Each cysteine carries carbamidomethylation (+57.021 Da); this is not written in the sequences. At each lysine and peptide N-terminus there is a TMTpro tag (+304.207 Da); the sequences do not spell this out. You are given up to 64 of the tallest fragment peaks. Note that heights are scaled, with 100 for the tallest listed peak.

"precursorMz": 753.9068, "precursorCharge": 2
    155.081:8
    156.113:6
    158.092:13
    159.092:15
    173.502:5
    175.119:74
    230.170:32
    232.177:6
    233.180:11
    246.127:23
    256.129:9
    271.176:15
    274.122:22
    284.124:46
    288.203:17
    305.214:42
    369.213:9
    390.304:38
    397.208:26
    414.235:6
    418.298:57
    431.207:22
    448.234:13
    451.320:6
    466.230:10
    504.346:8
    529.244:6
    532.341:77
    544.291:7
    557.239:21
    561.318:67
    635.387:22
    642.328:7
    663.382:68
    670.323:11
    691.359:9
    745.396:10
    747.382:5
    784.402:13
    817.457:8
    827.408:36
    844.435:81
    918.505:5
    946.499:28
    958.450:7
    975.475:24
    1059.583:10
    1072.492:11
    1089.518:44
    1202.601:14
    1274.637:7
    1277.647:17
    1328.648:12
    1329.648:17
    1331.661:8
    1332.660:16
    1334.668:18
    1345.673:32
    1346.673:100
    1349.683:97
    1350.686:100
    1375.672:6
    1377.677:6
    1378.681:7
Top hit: LNMPGELCIR - 0.99
Elemental formula: C58[13C]7H112N16[15N]2O18S2
Calculated mass: 1505.8019 Da
Explained intensity: 62%
Bonds covered: 9 of 9
Neutral mass: 1505.799 Da
Peaks accounted for:
* 155.081 = internal PG
* 158.092 = y1-NH3
* 175.119 = y1
* 246.127 = internal LC-CO
* 271.176 = y2-NH3
* 274.122 = internal LC
* 284.124 = internal PGE
* 288.203 = y2
* 305.214 = whole tag
* 390.304 = a1
* 397.208 = internal PGEL
* 418.298 = b1
* 431.207 = y3-NH3
* 448.234 = y3
* 504.346 = a2
* 532.341 = b2
* 544.291 = y4-NH3
* 557.239 = internal PGELC
* 561.318 = y4
* 635.387 = a3
* 663.382 = b3
* 670.323 = internal PGELCI
* 745.396 = parent-NH3++
* 747.382 = y6
* 817.457 = b5
* 827.408 = y7-NH3
* 844.435 = y7
* 918.505 = a6
* 946.499 = b6
* 958.450 = y8-NH3
* 975.475 = y8
* 1059.583 = b7
* 1072.492 = y9-NH3
* 1089.518 = y9

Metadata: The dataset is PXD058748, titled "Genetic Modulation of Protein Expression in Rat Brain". The sample originates from Rattus norvegicus. Conditions of this sample: material: whole brain. Digestion enzyme: trypsin. Run on Orbitrap Fusion, fragmented with HCD.